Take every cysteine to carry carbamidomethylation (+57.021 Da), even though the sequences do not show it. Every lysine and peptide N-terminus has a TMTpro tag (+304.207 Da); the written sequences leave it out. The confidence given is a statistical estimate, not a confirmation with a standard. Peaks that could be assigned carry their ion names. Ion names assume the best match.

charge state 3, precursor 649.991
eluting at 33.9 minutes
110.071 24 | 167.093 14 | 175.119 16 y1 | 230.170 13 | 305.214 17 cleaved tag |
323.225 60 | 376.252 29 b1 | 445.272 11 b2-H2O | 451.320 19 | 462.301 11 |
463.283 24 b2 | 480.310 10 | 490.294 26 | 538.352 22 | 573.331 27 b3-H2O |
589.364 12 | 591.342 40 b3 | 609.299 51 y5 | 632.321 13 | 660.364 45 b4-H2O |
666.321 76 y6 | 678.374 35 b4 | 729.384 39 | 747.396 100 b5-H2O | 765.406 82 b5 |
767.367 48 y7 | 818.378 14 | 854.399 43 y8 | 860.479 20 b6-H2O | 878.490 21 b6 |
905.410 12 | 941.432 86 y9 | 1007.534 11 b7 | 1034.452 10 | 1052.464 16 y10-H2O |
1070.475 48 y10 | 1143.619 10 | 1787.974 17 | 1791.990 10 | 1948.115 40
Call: ASQSSLESSTGPSYSR - 99%
Mods: only the fixed ones
Calculated mass: 1946.9506 Da
Cleavages seen: 12 of 15
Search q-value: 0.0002
Order taken from the database: P12-S15

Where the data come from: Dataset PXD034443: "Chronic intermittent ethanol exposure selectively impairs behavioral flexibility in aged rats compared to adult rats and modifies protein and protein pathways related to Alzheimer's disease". Organism: Rattus norvegicus. The sample: material: hippocampus; time: aged (70 weeks old at start); tmt mix: ethanol gavage and water gavage rats; fraction: 16. The protease here was trypsin. The mass spectrometer used for acquisition was Q Exactive HF.